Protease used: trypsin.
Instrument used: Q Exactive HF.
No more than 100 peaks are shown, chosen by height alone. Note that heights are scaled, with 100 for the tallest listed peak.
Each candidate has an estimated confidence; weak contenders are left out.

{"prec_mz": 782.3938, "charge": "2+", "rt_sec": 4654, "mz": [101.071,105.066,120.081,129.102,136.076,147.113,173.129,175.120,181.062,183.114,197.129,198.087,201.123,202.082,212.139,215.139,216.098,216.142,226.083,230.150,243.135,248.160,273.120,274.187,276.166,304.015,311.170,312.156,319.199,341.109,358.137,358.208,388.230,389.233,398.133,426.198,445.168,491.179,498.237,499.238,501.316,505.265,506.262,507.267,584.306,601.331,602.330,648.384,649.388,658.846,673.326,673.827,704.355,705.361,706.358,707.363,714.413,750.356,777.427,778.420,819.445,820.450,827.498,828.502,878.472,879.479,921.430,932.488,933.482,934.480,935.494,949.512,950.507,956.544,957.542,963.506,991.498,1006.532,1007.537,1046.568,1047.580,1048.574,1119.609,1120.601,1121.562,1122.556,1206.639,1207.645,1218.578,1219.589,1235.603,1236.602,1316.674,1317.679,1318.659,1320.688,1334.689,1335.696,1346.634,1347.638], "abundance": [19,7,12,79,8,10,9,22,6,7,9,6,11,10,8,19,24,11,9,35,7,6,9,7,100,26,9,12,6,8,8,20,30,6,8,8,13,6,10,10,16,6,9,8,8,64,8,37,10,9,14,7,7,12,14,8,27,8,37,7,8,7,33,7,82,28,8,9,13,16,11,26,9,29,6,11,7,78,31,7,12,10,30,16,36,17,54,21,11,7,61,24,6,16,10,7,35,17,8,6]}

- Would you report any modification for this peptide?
  Yes; deamidation on N5.

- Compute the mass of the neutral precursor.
  A neutral mass of 1562.773 Da follows from (m/z − 1.00728) × 2.

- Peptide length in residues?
  14 residues in total.

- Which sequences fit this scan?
  ISQNN(+0.98)GATEFINVR (confident, 99%)

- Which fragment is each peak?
  101.071 immonium Q; 120.081 immonium F; 173.129 a_2; 175.120 y_1; 183.114 b_2-H2O; 201.123 b_2; 274.187 y_2; 311.170 b_3-H2O; 312.156 b_3-NH3; 358.137 int QNN(+0.98); 388.230 y_3; 389.233 y_3 iso1; 426.198 b_4-NH3; 445.168 int SQNN(+0.98); 501.316 y_4; 648.384 y_5; 649.388 y_5 iso1; 673.326 y_12-H2O++; 673.827 y_12-H2O++ iso1; 777.427 y_6; 878.472 y_7; 879.479 y_7 iso1; 932.488 y_8-NH3; 949.512 y_8; 950.507 y_8 iso1; 1006.532 y_9; 1007.537 y_9 iso1; 1121.562 y_10; 1122.556 y_10 iso1; 1218.578 y_11-NH3; 1219.589 y_11-NH3 iso1; 1235.603 y_11; 1236.602 y_11 iso1; 1346.634 y_12-NH3; 1347.638 y_12-NH3 iso1

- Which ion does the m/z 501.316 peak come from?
  The peak at m/z 501.316 is assigned to y_4, which represents the last 4 residues (INVR), charge 1+.

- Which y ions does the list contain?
  y1, y2, y3, y4, y5, y6, y7, y8, y9, y10 and y11.